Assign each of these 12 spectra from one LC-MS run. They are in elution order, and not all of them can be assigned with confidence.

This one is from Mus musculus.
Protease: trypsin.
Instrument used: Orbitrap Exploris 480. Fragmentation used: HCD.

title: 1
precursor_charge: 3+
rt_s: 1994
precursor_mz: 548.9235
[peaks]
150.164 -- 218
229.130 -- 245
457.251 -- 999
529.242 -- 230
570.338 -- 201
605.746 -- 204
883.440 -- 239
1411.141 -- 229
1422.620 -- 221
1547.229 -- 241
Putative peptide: REDQTNSDELPGQR
Reliability: 60%
Fragment ions: 229.130 [y4++], 457.251 [y4], 529.242 [b4], 570.338 [y5], 883.440 [y8-H2O]

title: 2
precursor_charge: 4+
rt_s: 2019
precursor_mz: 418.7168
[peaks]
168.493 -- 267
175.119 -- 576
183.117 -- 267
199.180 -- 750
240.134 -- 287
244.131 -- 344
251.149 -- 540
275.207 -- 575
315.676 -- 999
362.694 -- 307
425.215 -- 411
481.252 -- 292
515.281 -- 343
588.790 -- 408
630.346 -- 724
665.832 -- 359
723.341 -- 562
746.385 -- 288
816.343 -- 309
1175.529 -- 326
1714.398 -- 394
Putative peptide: LLDGPSTDKDPEEKK
Reliability: 90%
Fragment ions: 199.180 [a2], 244.131 [int DK], 275.207 [y2], 315.676 [y5++], 425.215 [y11+++], 515.281 [y4-H2O], 588.790 [y10++], 630.346 [y5], 665.832 [y12++], 723.341 [y13++]

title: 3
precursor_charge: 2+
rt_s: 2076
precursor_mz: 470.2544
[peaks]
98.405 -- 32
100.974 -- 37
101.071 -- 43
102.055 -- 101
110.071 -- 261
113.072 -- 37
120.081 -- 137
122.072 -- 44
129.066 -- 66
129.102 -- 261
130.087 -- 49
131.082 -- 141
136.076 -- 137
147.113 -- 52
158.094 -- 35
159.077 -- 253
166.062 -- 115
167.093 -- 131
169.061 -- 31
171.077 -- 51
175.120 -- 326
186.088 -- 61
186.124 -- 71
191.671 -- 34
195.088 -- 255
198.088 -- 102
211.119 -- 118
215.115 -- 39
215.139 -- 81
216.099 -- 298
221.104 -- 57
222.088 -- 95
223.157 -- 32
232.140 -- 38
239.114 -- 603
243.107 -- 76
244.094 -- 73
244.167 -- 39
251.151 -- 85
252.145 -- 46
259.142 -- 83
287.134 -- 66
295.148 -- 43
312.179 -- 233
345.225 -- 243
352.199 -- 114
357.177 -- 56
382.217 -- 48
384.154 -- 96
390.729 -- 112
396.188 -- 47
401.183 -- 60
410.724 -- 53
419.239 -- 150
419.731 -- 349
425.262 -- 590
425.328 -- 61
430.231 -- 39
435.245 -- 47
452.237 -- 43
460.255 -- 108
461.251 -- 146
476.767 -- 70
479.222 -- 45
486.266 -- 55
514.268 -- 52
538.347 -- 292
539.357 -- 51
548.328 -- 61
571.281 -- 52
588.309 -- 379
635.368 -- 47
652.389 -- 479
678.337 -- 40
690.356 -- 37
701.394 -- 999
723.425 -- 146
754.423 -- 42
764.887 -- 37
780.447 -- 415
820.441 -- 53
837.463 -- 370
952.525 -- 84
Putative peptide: THLQDLGR
Reliability: 99%
Fragment ions: 101.071 [imm Q], 110.071 [imm H], 158.094 [y1-NH3], 175.120 [y1], 211.119 [a2], 215.115 [y2-NH3], 221.104 [b2-H2O], 232.140 [y2], 239.114 [b2], 345.225 [y3], 352.199 [b3], 357.177 [int LQD], 410.724 [y7-H2O++], 419.731 [y7++], 460.255 [y4], 461.251 [parent-H2O++], 571.281 [y5-NH3], 588.309 [y5], 690.356 [b6-H2O], 701.394 [y6], 820.441 [y7-H2O]

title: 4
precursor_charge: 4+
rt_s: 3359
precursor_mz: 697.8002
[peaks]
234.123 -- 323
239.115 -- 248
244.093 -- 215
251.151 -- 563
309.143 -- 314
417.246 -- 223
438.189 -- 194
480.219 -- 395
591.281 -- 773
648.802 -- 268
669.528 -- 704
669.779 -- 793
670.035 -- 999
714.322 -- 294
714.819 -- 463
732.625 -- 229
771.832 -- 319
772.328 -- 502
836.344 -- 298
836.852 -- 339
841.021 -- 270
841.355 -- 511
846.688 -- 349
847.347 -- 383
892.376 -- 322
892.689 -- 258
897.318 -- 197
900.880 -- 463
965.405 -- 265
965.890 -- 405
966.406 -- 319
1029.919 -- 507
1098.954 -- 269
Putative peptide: IHENVHEEEEDMDSYQDRDLER
Reliability: 99%
Fragment ions: 251.151 [b2], 417.246 [y3], 480.219 [int HENV], 591.281 [y9++], 648.802 [y10++], 669.528 [y21++++], 669.779 [y21++++ 13C], 670.035 [y21++++ 13C2], 714.322 [y11++], 714.819 [y11++ 13C], 732.625 [y17+++], 771.832 [y12++], 772.328 [y12++ 13C], 836.344 [y13++], 836.852 [y13++ 13C], 846.688 [y20+++], 892.376 [y21+++], 900.880 [y14++], 965.405 [y15++], 1029.919 [y16++]

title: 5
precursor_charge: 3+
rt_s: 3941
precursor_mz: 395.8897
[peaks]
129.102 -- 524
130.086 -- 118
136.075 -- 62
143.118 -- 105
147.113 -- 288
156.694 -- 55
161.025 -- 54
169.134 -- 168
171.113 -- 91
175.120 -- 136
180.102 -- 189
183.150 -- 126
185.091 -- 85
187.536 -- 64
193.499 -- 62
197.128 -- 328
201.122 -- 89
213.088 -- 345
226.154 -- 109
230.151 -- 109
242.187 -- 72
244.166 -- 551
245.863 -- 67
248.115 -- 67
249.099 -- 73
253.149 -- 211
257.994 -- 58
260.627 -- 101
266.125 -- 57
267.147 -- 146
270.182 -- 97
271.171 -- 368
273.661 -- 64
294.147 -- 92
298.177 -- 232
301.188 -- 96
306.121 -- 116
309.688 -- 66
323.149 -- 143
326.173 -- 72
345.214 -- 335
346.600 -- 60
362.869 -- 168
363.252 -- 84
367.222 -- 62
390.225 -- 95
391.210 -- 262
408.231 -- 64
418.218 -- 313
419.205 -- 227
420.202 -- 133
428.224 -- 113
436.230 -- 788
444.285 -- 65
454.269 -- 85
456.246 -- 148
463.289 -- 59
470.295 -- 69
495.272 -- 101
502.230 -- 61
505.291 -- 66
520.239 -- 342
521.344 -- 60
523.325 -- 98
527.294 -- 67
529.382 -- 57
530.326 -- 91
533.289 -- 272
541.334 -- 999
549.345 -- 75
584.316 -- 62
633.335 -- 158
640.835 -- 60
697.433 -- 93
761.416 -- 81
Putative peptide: VPDIKLPEM(+15.99)K
Reliability: 99%
Fragment ions: 129.102 [y1-H2O], 130.086 [y1-NH3], 147.113 [y1], 169.134 [a2], 197.128 [b2], 230.151 [y2-CH4SO], 260.627 [y4++], 294.147 [y2], 362.869 [y9+++], 456.246 [y4-CH4SO], 495.272 [y8++], 502.230 [y4-H2O], 520.239 [y4], 633.335 [y5], 761.416 [y6]

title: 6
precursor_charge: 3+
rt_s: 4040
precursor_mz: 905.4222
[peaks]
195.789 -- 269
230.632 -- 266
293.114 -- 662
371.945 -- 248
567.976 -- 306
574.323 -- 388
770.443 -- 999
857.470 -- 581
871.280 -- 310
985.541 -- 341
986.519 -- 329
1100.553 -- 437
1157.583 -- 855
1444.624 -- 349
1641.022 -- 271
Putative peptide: YEVAAQHEADDGSALGDGASPVAEQVK
Reliability: 90%
Fragment ions: 293.114 [b2], 574.323 [y5], 770.443 [y7], 857.470 [y8], 985.541 [y10], 1100.553 [y11], 1157.583 [y12], 1444.624 [b14]

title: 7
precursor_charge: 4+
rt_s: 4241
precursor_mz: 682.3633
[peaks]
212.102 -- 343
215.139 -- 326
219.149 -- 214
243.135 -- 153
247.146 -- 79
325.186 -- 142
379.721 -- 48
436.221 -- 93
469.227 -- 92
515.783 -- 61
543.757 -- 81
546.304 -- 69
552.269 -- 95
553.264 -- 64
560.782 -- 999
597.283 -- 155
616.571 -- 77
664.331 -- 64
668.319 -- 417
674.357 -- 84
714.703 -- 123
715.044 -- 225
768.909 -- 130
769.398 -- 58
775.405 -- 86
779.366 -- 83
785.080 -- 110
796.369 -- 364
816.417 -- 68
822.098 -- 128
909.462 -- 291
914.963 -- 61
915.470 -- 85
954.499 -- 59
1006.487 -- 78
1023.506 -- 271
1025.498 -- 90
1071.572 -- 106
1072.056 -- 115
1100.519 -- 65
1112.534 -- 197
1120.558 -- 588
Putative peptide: VFQPLPHENKPLTLSSYQTNKER
Reliability: 90%
Fragment ions: 219.149 [a2], 247.146 [b2], 546.304 [y4], 714.703 [y18+++], 715.044 [y18+++ 13C], 768.909 [y13++], 775.405 [y6], 954.499 [y16++], 1025.498 [y8], 1071.572 [y18++], 1112.534 [y9]
Looks chimeric with: LEPNLQAQMYR, 2+, precursor 681.85. Ions: 243.135 [b2], 469.227 [y3], 597.283 [y4], 668.319 [y5], 909.462 [y7], 1023.506 [y8], 1120.558 [y9]

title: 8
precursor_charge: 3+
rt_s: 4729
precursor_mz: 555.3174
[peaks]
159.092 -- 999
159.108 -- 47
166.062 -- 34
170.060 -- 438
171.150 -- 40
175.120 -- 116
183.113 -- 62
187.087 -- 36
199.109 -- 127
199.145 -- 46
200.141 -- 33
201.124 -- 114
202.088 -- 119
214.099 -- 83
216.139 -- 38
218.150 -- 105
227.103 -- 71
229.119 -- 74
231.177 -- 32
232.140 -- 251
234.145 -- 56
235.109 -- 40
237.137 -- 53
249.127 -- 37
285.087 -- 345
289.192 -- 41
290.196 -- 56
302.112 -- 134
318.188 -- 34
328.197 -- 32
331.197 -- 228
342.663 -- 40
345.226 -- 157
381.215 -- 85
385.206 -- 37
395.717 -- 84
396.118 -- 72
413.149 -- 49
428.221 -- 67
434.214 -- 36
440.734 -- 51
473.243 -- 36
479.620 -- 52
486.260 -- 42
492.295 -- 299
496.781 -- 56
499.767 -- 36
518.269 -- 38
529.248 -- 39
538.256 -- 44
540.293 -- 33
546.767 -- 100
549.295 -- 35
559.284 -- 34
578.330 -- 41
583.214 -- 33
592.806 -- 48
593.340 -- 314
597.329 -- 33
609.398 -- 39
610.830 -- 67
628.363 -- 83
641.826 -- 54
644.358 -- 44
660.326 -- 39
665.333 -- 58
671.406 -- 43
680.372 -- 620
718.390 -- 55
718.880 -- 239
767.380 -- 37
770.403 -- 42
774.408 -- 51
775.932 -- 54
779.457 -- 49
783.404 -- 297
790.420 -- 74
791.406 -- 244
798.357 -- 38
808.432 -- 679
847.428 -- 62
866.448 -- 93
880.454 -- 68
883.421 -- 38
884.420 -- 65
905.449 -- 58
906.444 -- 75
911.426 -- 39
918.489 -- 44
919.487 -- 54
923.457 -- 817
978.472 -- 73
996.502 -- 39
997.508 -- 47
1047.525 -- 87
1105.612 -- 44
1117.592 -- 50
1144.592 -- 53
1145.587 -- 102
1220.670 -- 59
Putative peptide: LDSGKELHINLIPSK
Reliability: 90%
Fragment ions: 201.124 [a2], 229.119 [b2], 234.145 [y2], 331.197 [y3], 440.734 [b8++], 610.830 [b11++], 671.406 [y6], 775.932 [y14++], 880.454 [b8], 1220.670 [b11]
Looks chimeric with: WDQSTFIGR, 2+, precursor 555.27. Ions: 175.120 [y1], 232.140 [y2], 302.112 [b2], 345.226 [y3], 492.295 [y4], 593.340 [y5], 680.372 [y6], 808.432 [y7], 923.457 [y8]

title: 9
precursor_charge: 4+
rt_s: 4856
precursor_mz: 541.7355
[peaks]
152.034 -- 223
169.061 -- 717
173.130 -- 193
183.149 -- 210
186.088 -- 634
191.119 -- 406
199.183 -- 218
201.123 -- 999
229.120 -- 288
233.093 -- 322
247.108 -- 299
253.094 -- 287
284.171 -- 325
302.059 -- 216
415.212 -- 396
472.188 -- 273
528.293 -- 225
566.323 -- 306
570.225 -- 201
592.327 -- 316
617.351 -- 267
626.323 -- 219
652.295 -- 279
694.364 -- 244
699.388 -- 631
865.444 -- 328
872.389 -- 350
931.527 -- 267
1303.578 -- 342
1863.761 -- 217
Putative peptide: GQYNFDHPDAFDNDLMHK
Reliability: 90%
Fragment ions: 169.061 [b2-NH3], 186.088 [b2], 284.171 [y2], 415.212 [y3], 528.293 [y4], 872.389 [y7]

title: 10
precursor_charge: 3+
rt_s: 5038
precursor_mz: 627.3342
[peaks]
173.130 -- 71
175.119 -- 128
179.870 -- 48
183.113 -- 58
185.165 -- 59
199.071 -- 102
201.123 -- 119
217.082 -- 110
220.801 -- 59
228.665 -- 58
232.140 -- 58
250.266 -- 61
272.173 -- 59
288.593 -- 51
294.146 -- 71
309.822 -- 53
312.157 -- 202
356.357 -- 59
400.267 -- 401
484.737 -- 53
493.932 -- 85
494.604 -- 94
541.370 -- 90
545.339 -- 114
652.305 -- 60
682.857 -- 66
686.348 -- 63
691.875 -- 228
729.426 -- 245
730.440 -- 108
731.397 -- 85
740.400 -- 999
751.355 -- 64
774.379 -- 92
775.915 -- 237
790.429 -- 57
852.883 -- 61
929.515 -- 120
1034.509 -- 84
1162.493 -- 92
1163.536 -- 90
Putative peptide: ESLAPPGRDEVPSSLLGR
Reliability: 90%
Fragment ions: 173.130 [int SL-CO], 175.119 [y1], 183.113 [int SL-H2O], 199.071 [b2-H2O], 201.123 [int SL], 217.082 [b2], 232.140 [y2], 312.157 [b3-H2O], 545.339 [y5], 652.305 [int PPGRDE], 691.875 [y13++], 729.426 [y7], 731.397 [y14-H2O++], 740.400 [y14++], 775.915 [y15++], 790.429 [b8-H2O]

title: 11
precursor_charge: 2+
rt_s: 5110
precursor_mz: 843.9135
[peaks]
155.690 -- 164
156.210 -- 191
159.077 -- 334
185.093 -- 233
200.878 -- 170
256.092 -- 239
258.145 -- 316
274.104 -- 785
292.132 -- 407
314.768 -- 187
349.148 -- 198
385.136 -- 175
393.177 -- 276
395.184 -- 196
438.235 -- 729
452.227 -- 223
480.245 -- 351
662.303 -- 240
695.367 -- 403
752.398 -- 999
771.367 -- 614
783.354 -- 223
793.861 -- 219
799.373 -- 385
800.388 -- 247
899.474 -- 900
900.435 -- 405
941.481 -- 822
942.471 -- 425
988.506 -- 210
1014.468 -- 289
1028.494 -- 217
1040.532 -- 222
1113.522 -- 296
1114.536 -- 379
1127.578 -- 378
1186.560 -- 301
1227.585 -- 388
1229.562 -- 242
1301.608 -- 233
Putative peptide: LDTTESVGIYQGFEK
Reliability: 90%
Fragment ions: 258.145 [y2-H2O], 480.245 [y4], 771.367 [y6], 941.481 [y8], 1040.532 [y9], 1127.578 [y10]

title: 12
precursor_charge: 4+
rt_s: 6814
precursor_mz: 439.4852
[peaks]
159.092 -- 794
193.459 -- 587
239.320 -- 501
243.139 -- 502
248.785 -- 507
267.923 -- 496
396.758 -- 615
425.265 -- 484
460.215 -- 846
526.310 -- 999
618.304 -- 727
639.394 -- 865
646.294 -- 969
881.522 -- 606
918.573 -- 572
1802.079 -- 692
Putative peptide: RESSWVEELLTLHR
Reliability: 90%
Fragment ions: 159.092 [imm W], 425.265 [y3], 460.215 [b4], 526.310 [y4], 618.304 [a5], 639.394 [y5], 646.294 [b5], 881.522 [y7]